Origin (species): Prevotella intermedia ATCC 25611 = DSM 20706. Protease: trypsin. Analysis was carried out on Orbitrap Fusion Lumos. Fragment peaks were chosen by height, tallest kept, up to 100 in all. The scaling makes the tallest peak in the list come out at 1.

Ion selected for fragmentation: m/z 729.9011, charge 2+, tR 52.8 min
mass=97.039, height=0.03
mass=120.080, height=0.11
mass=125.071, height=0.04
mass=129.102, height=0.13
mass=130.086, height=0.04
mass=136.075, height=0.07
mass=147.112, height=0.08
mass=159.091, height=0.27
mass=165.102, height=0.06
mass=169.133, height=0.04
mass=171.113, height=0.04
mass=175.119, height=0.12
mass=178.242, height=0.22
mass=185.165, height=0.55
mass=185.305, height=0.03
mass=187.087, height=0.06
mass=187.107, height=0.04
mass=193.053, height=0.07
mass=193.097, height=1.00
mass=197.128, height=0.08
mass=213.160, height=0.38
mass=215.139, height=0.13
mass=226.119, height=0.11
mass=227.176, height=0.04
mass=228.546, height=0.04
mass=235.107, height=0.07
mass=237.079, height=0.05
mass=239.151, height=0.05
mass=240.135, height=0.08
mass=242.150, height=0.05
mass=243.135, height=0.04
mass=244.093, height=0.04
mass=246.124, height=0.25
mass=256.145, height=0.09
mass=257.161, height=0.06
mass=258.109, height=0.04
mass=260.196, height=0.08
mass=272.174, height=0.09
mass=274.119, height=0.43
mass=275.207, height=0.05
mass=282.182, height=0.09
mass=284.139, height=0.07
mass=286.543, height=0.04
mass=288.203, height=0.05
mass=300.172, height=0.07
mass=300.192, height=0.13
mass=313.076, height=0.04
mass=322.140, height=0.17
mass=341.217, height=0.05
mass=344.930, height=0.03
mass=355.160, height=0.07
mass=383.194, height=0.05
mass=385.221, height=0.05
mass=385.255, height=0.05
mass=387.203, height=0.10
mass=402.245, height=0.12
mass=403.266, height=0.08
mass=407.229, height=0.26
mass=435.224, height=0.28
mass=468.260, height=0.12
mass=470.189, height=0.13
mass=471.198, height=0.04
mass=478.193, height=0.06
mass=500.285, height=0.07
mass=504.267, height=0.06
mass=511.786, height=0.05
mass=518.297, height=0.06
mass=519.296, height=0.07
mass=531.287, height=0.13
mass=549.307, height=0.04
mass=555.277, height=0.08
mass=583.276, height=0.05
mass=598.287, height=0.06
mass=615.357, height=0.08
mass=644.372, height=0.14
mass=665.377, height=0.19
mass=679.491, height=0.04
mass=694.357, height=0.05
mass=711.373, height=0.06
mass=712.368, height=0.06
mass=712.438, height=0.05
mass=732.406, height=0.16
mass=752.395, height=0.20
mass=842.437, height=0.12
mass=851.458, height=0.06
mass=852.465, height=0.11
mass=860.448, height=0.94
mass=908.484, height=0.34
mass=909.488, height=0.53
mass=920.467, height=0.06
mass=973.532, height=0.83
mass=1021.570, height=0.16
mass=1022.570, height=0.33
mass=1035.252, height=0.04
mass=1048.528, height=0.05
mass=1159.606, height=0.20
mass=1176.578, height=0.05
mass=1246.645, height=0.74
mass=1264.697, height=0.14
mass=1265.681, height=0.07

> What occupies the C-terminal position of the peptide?
R, that is, arginine.

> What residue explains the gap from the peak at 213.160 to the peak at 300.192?
A difference of 87.032 is observed; it matches serine (S), residue mass 87.032.

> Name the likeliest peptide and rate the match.
LVSWLESIENLR (high)

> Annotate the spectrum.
{"y7": 860.448, "y8": 973.532, "y10": 1246.645, "a2": 185.165, "b2": 213.160, "immonium W": 159.091, "y9": 1159.606, "y5": 644.372, "b3": 300.192, "y4": 531.287, "y1": 175.119, "y3": 402.245, "y7-H2O": 842.437, "b4-H2O": 468.260, "int SWL": 387.203, "b3-H2O": 282.182, "y3-NH3": 385.221, "y2": 288.203}

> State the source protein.
MaoC family protein (PI172_2454, A0AAD1BIM9), residues 122 to 133 (not unique: other genes encoding it, 3).

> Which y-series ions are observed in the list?
y1, y2, y3, y4, y5, y7, y8, y9 and y10.